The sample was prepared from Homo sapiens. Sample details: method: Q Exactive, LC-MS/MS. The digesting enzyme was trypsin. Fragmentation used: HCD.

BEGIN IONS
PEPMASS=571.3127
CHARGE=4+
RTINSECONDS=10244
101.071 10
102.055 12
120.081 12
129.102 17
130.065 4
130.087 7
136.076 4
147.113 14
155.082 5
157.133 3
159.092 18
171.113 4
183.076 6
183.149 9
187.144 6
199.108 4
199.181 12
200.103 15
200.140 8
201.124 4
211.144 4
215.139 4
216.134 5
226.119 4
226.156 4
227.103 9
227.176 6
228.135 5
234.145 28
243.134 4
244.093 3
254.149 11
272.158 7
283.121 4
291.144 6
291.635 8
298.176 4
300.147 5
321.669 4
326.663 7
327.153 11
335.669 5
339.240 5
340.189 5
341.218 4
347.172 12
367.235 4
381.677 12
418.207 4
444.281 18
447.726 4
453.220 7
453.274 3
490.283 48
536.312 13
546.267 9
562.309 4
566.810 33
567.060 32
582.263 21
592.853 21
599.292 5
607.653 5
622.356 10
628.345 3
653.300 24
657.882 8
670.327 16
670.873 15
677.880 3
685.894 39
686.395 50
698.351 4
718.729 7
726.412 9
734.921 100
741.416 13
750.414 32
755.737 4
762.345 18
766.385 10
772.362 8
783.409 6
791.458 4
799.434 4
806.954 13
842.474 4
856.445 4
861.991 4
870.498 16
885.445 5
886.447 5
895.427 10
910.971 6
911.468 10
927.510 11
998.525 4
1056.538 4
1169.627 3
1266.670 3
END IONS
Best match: QGRQEALEWLIRETQPISK, 99%
Modified residues: none; Elemental formula: C100H164N30O31; Calculated mass: 2281.2179 Da; Intensity explained: 55%; Backbone bonds with an ion: 10 of 18; Source protein: Xaa-Pro aminopeptidase 1 (XPNPEP1, Q9NQW7); Protein positions: 603-621; Neutral mass: 2281.222 Da
Peak annotations: y11²⁺ 13C 686.40, y11²⁺ 685.89, prec-H2O⁴⁺ 566.81, prec-NH3⁴⁺ 567.06, y12²⁺ 750.41, y2 234.15, b6-NH3 653.30, b5-NH3 582.26, y10²⁺ 592.85, y4 444.28, imm(W) 159.09, y1-H2O 129.10, b6 670.33, y1 147.11, y9²⁺ 536.31, y13²⁺ 806.95, y12-H2O²⁺ 741.42, imm(E) 102.06, internal LI-CO 199.18, b6-NH3²⁺ 327.15, a1 101.07, b7-NH3 766.39, b15-NH3²⁺ 911.47, b8-NH3 895.43, internal PI-CO 183.15, b5-NH3²⁺ 291.64, b6-H2O²⁺ 326.66, b4-NH3 453.22, y18³⁺ 718.73, y1-NH3 130.09, internal LI 227.18, b15-H2O²⁺ 910.97, b7 783.41, b5-H2O²⁺ 291.14, y2-H2O 216.13, b6²⁺ 335.67, b5²⁺ 300.15, b5 599.29, internal LE-CO 215.14, b8-H2O²⁺ 447.73, y14²⁺ 842.47, internal IS 201.12, internal PIS 298.18, internal PI 211.14, internal QP 226.12, internal LE 243.13